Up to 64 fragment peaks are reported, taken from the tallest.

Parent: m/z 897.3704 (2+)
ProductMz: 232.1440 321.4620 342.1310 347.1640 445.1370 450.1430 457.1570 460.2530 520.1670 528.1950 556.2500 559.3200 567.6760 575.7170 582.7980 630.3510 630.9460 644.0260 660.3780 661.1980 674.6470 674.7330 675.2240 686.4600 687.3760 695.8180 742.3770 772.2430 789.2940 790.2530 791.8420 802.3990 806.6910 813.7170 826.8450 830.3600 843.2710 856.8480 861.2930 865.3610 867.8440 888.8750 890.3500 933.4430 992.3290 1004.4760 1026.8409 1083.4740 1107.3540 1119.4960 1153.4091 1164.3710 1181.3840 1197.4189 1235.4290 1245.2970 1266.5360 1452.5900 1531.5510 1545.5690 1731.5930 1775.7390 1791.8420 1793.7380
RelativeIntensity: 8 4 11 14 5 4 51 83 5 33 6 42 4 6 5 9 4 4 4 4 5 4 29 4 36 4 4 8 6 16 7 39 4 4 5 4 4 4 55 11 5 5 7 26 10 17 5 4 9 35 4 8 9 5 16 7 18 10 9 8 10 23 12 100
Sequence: [Delta:H(2)C(2)]-DAEDAM[Oxidation]DAMDGAVLDGR (confidence 90%)
PTMs: an acetaldehyde adduct on the N-terminus and oxidation on M6; Precursor mass error: +1.0 ppm; Intensity explained: 65%; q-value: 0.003; Protein match: Serine/arginine-rich splicing factor 2 (SRSF2, Q01130); Precursor neutral mass: 1792.726 Da; Residues whose order the peaks leave open: A2-E3, G16-R17
Explained peaks: 232.14 is y_2 | 342.13 is b_3 | 347.16 is y_3 | 457.16 is b_4 | 460.25 is y_4 | 528.20 is b_5 | 559.32 is y_5 | 630.35 is y_6 | 675.22 is b_6 | 687.38 is y_7 | 772.24 is b_7-H2O | 790.25 is b_7 | 802.40 is y_8 | 826.85 is y_16++ | 843.27 is b_8-H2O | 861.29 is b_8 | 865.36 is precursor-CH4SO++ | 933.44 is y_9 | 992.33 is b_9 | 1004.48 is y_10 | 1107.35 is b_10 | 1119.50 is y_11 | 1164.37 is b_11 | 1235.43 is b_12 | 1266.54 is y_12 | 1452.59 is y_14

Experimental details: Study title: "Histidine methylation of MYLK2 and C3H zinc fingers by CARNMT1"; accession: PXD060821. Organisms in this study: Caenorhabditis elegans and Homo sapiens. The study characterises CARNMT1 as a protein histidine methyltransferase and identifies its cellular substrates. Extracts, subcellular fractions and GFP-Trap purified RNF113A-GFP from wild-type and CARNMT1 knockout HEK293-derived Flp-In T-REx cells were analysed by protein mass spectrometry to find histidine methylation present in wild type but missing in knockout cells. Recorded for this sample: strain: Flp-In T-REx 293 (HEK293-derived). Enzymatic digestion was performed using trypsin. Measurements were performed with timsTOF Pro as the instrument.